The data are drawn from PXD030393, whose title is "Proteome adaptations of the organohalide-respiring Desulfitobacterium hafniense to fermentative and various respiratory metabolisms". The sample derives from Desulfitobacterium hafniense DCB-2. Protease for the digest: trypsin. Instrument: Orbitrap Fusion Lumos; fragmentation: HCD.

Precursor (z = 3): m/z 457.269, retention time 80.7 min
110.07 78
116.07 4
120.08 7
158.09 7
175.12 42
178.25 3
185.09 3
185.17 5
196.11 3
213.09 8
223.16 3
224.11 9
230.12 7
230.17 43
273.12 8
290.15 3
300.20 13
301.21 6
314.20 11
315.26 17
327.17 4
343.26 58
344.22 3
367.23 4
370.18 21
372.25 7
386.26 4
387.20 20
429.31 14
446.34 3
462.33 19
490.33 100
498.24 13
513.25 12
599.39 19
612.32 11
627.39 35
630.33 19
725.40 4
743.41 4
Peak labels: no ion series assigned
What it could be: not identified